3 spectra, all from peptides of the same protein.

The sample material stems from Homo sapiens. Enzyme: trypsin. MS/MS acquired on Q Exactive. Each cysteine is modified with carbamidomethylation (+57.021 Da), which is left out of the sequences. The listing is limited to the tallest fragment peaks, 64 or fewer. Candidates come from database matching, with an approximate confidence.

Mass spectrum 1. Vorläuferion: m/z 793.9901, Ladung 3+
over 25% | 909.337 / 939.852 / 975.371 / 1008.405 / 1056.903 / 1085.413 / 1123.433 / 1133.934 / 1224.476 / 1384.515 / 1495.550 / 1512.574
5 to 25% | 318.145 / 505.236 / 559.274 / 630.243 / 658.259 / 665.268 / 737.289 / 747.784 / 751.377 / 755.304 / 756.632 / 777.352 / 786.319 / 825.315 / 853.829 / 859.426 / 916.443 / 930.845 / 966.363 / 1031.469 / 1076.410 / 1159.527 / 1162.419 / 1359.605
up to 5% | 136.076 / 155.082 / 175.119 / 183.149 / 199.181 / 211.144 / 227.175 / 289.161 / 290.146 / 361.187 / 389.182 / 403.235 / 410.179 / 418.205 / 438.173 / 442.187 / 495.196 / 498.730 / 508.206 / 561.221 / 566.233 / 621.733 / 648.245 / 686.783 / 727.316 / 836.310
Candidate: LPGYAGDGHQCTDVDECSENR
Reliability: confident
Annotation:
ion	m/z
y1	175.119
y2	289.161
y3	418.205
y4	505.236
y5	665.268
y7	909.337
y8	1008.405
y9	1123.433
y10	1224.476
y11	1384.515
y12	1512.574
y13^2+	825.315
y14^2+	853.829
y16^2+	939.852
y17^2+	975.371
y18^2+	1056.903
y19^2+	1085.413
y20^2+	1133.934
b2	211.144
b10^2+	498.730
b13^2+	686.783
y5-17	648.245
y12-17	1495.550
y12-18^2+	747.784
y16-18^2+	930.845
y17-18^2+	966.363
y19-18^2+	1076.410
b14-18^2+	727.316
a2	183.149
int(PG)	155.082
int(PGY)	318.145
int(PGYA)	389.182
int(DGHQ)	438.173
Y immonium	136.076

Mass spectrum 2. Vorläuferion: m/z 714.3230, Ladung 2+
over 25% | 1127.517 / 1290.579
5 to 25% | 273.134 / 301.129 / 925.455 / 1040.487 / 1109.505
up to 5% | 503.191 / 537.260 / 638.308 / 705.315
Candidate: HYSDSTVTSTSSR
Reliability: confident
Annotation:
ion	m/z
y5	537.260
y6	638.308
y9	925.455
y10	1040.487
y11	1127.517
y12	1290.579
b2	301.129
b4	503.191
y11-18	1109.505
a2	273.134
p-18^2+	705.315

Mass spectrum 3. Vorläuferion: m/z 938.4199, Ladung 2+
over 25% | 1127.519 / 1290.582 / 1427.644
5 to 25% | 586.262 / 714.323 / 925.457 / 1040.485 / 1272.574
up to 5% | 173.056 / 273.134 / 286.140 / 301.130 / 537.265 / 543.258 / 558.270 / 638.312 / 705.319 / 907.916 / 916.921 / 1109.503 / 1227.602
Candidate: [Carbamyl]-ELYHYSDSTVTSTSSR
Reliability: fairly confident
Annotation:
ion	m/z
y5	537.265
y6	638.312
y9	925.457
y10	1040.485
y11	1127.519
y12	1290.582
y13	1427.644
y13^2+	714.323
b1	173.056
b2	286.140
b4	586.262
y11-18	1109.503
y12-18	1272.574
y13-18^2+	705.319
a4	558.270
int(YH-28)	273.134
int(YH)	301.130

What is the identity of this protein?
Nidogen-2 (NID2, Q14112).

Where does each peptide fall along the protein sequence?
ELYHYSDSTVTSTSSR (668-683), HYSDSTVTSTSSR (671-683), LPGYAGDGHQCTDVDECSENR (880-900).

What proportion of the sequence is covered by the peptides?
Coverage 3% (37/1375 residues).